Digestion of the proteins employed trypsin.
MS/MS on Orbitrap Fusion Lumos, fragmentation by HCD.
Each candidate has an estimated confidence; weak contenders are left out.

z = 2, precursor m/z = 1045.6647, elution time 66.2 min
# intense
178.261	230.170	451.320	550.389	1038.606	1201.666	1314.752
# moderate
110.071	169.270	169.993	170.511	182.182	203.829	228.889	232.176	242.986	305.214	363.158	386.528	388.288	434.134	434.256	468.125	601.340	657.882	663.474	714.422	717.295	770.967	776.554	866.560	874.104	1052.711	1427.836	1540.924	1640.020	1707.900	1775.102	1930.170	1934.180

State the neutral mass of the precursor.
Multiplying (m/z − 1.00728) by 2 gives a neutral mass of 2089.315 Da.

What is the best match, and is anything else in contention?
1. [+304.2071]-EK[+304.2071]GDYILIVK[+304.2071] (high)

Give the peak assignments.
305.214: tag ion, 434.256: b1, 451.320: y1, 550.389: y2, 601.340: b5(2+), 657.882: b6(2+), 663.474: y3, 714.422: b7(2+), 770.967: b8(2+), 776.554: y4, 866.560: b2, 1038.606: b4, 1052.711: y6, 1201.666: b5, 1314.752: b6, 1427.836: b7, 1540.924: b8

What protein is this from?
Filamin-C (Flnc, Q8VHX6), residues 2701 to 2710.